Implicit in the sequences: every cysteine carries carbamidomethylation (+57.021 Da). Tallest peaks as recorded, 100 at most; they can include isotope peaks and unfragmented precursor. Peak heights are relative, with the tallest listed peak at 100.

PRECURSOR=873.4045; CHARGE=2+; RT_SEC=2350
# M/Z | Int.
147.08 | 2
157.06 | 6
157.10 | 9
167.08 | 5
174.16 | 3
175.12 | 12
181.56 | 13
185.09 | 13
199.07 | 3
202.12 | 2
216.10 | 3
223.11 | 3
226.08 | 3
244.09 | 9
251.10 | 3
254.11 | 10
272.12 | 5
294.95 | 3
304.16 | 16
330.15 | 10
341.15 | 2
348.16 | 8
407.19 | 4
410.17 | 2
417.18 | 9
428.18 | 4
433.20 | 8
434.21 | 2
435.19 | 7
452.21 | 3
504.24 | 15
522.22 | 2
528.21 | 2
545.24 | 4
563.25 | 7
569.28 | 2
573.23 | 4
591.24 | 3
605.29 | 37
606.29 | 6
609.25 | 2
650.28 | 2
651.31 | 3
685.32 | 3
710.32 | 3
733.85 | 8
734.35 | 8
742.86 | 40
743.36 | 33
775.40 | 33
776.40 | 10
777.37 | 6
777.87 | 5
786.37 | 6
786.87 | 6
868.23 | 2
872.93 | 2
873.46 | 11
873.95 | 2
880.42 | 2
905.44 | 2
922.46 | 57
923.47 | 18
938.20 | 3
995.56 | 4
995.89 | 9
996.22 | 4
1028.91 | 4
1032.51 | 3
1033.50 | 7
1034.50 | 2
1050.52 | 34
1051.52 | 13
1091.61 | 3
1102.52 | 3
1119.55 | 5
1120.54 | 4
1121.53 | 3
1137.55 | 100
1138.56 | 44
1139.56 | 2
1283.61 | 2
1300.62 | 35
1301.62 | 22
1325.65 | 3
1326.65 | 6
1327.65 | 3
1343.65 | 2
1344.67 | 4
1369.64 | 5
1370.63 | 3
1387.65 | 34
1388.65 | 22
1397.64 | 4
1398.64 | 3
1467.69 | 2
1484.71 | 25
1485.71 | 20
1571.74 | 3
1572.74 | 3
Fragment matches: 175.12 is y1, 304.16 is y2, 433.20 is y3, 504.24 is y4, 605.29 is y5, 775.40 is y6, 922.46 is y7, 1050.52 is y8, 1137.55 is y9, 569.28 is y9++, 1300.62 is y10, 1387.65 is y11, 1484.71 is y12, 742.86 is y12++, 1571.74 is y13, 786.37 is y13++, 609.25 is b6, 905.44 is y7-NH3, 1032.51 is y8-H2O, 1033.50 is y8-NH3, 1119.55 is y9-H2O, 1369.64 is y11-H2O, 685.32 is y11-H2O++, 1467.69 is y12-NH3, 733.85 is y12-H2O++, 777.37 is y13-H2O++, 157.06 is b2-H2O, 244.09 is b3-H2O, 341.15 is b4-H2O, 428.18 is b5-H2O, 591.24 is b6-H2O, 147.08 is a2, 157.10 is int. SP-CO, 167.08 is int. SP-H2O, 185.09 is int. SP, 216.10 is int. SQ, 223.11 is int. SY-CO, 251.10 is int. SY, 254.11 is int. SSP-H2O, 272.12 is int. SSP, 330.15 is int. PSY-H2O, 348.16 is int. PSY, 435.19 is int. SPSY, 563.25 is int. PSYSQ, 710.32 is int. PSYSQF, 434.21 is y3 isotope, 606.29 is y5 isotope, 734.35 is y12-H2O++ isotope, 743.36 is y12++ isotope, 776.40 is y6 isotope, 777.87 is y13-H2O++ isotope, 786.87 is y13++ isotope, 923.47 is y7 isotope, 1034.50 is y8-NH3 isotope, 1051.52 is y8 isotope, 1138.56 is y9 isotope, 1139.56 is y9 2nd isotope, 1301.62 is y10 isotope, 1370.63 is y11-H2O isotope, 1388.65 is y11 isotope, 1485.71 is y12 isotope, 1572.74 is y13 isotope
Proposed peptide: SSSPSYSQFK(+42.01)TAEER
How sure: 0.99
Competing matches: none in contention
Mods: acetylation on K10 | Calculated mass: 1744.7904 Da | Precursor error: +2.3 ppm | Backbone bonds with an ion: 13 of 14 | Protein: Actin cytoskeleton-regulatory complex protein PAN1 (PAN1, P32521) | Species: Saccharomyces cerevisiae | Observed mass: 1744.794 Da | Residues the ladder does not order: none

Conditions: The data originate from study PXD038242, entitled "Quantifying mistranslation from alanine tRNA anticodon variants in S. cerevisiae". organism=Saccharomyces cerevisiae. Conditions of this sample: material: cells; medium: medium lacking leucine and uracil. Proteolysis was carried out with trypsin. Instrument: Orbitrap Eclipse, HCD.